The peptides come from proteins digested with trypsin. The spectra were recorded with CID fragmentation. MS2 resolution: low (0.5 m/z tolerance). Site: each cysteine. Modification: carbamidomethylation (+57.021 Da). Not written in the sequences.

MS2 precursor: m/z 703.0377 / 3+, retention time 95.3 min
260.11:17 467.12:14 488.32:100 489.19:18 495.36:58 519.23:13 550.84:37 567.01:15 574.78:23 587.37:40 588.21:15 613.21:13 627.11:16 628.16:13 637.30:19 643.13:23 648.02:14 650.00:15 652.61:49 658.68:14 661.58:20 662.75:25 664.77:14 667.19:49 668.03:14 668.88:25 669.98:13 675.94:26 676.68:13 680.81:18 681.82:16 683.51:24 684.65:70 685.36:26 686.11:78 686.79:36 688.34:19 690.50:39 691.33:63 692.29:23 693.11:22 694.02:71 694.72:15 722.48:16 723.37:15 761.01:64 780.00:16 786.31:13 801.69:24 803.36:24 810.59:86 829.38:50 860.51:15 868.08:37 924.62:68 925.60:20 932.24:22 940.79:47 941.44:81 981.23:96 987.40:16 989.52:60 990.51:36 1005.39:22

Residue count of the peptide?
It contains 18 residues.

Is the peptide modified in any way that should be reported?
Nope.

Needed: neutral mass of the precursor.
Neutral mass: 2106.091 Da; formula: (m/z − 1.00728) × 3.

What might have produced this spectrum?
LIYEGNIDSLCELVDILK
Assignment confidence: 0.99
Other possibilities: -

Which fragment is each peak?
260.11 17 y2
467.12 14 ?
488.32 100 y4
489.19 18 y4 iso1
495.36 58 y8++
519.23 13 b4
550.84 37 b10-H2O++
567.01 15 ?
574.78 23 ?
587.37 40 y5
588.21 15 y5 iso1
613.21 13 ?
627.11 16 ?
628.16 13 ?
637.30 19 ?
643.13 23 ?
648.02 14 ?
650.00 15 ?
652.61 49 y11++
658.68 14 ?
661.58 20 ?
662.75 25 ?
664.77 14 ?
667.19 49 ?
668.03 14 ?
668.88 25 ?
669.98 13 ?
675.94 26 ?
676.68 13 ?
680.81 18 ?
681.82 16 ?
683.51 24 ?
684.65 70 ?
685.36 26 ?
686.11 78 ?
686.79 36 ?
688.34 19 ?
690.50 39 ?
691.33 63 ?
692.29 23 ?
693.11 22 ?
694.02 71 ?
694.72 15 ?
722.48 16 ?
723.37 15 ?
761.01 64 b13++
780.00 16 ?
786.31 13 ?
801.69 24 ?
803.36 24 b7
810.59 86 b14++
829.38 50 y7
860.51 15 ?
868.08 37 b15++
924.62 68 b16++
925.60 20 ?
932.24 22 ?
940.79 47 ?
941.44 81 y16++
981.23 96 b17++
987.40 16 ?
989.52 60 y8
990.51 36 y8 iso1
1005.39 22 b9

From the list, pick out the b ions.
b4, b7, b9, b13, b14, b15, b16 and b17.

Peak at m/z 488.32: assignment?
The peak at m/z 488.32 belongs to y4, i.e. the last 4 residues (DILK), charge 1+.

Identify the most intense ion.
That peak, m/z 488.32, is y4: the last 4 residues (DILK), charge 1+.

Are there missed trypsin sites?
Zero missed sites.